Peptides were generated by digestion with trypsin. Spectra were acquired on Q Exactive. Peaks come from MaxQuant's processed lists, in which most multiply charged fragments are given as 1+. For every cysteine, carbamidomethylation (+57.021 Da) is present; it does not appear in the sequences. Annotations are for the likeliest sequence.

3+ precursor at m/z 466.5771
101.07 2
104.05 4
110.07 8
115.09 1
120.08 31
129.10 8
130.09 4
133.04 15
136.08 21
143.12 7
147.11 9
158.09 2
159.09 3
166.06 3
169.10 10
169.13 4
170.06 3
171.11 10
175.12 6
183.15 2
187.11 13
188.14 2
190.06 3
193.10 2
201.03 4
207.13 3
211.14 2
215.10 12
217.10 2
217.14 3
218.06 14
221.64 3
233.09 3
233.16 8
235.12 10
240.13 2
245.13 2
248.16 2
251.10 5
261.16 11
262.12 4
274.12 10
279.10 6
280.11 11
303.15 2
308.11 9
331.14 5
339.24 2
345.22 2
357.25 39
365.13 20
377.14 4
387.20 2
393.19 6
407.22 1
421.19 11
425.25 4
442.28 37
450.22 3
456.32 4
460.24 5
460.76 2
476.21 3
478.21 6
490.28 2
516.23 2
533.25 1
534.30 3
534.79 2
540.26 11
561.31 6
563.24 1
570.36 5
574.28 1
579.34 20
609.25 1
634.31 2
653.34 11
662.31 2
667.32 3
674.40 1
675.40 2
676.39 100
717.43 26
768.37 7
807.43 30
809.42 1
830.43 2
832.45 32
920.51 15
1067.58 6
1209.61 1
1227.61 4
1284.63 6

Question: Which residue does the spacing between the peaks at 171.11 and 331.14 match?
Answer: Gap 160.03: cysteine (C) with carbamidomethylation, residue mass 160.03.

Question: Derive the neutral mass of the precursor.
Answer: The neutral mass is 1396.709 Da, from (m/z − 1.00728) × 3.

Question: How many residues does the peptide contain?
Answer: Number of residues: 12.

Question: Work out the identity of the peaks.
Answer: y1+ at 175.12, y3+ at 345.22, y4+ at 442.28, y4++ at 221.64, y5+ at 579.34, y6+ at 676.39, y7+ at 807.43, y8+ at 920.51, y8++ at 460.76, y9+ at 1067.58, y9++ at 534.30, y10+ at 1227.61, y11+ at 1284.63, b2+ at 171.11, b3+ at 331.14, b4+ at 478.21, y1-NH3+ at 158.09, y4-NH3+ at 425.25, y11-NH3++ at 634.31, a2+ at 143.12, a3+ at 303.15, a4+ at 450.22, internal-GC-CO at 190.06, internal-PH-CO at 207.13, internal-GC at 218.06, internal-FL-CO at 233.16, internal-PH at 235.12, internal-FL at 261.16, internal-CF-CO at 280.11, internal-CF at 308.11, internal-GCF at 365.13, internal-CFL at 421.19, immonium M at 104.05, immonium H at 110.07, immonium F at 120.08, immonium C(cam) at 133.04

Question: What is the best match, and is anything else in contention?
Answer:
#1 IGCFLMPHPGLR | confident

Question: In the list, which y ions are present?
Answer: y1, y3, y4, y5, y6, y7, y8, y9, y10 and y11.

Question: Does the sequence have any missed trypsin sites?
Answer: No site was missed.

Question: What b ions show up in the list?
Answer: b2, b3 and b4.